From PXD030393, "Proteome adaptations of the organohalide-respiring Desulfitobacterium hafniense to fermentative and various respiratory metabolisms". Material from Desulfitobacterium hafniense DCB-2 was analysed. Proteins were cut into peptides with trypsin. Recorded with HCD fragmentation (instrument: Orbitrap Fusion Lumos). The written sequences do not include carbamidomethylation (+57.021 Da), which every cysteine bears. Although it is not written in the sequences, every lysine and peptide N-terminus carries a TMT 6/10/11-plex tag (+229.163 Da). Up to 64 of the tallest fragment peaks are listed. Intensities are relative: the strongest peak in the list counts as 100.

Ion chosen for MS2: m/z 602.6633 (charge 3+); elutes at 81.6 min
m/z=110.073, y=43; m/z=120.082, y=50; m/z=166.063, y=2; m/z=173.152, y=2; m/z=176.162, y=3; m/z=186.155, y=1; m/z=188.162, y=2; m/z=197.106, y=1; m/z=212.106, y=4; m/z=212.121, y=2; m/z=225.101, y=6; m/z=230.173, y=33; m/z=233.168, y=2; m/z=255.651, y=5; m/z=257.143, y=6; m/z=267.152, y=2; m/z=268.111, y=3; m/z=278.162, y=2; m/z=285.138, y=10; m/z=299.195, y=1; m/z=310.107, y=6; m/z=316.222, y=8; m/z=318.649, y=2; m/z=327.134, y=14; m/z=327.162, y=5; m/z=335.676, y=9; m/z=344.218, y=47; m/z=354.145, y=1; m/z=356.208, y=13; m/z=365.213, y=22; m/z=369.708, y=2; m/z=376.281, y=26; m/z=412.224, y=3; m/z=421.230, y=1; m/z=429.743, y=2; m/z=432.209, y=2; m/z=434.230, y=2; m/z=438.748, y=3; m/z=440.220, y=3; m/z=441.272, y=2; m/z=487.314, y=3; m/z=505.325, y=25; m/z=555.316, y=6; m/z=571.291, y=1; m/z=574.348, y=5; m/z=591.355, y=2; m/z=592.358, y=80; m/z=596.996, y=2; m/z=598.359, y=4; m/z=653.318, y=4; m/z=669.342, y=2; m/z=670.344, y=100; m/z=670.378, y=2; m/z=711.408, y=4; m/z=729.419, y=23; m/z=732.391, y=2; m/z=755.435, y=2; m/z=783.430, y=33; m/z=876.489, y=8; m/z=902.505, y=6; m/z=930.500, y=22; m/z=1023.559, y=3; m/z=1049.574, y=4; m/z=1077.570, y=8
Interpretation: NPNDIFFHSEK 0.99
Modifications: only the fixed ones
Error: +9.2 ppm
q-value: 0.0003
Source protein: Abortive phage infection protein C-terminal domain-containing protein (Dhaf_2826, B8FXD1)
Taxon: Desulfitobacterium hafniense
Residues whose order the peaks leave open: none
Peaks accounted for:
imm H	110.07
imm F	120.08
int HS-CO	197.11
int PN	212.11
int HS	225.10
whole tag	230.17
int FH-CO	257.14
int FH	285.14
a(1)	316.22
int PND	327.13
b(1)	344.22
int HSE	354.15
y(4)-H2O++	356.21
y(4)++	365.21
y(1)	376.28
y(5)-H2O++	429.74
int FFH	432.21
y(5)++	438.75
int PNDI	440.22
b(2)	441.27
y(2)-H2O	487.31
y(2)	505.33
b(3)	555.32
y(3)-H2O	574.35
y(3)	592.36
b(4)-NH3	653.32
b(4)	670.34
y(4)-H2O	711.41
y(4)	729.42
a(5)	755.44
b(5)	783.43
y(5)	876.49
a(6)	902.51
b(6)	930.50
y(6)	1023.56
a(7)	1049.57
b(7)	1077.57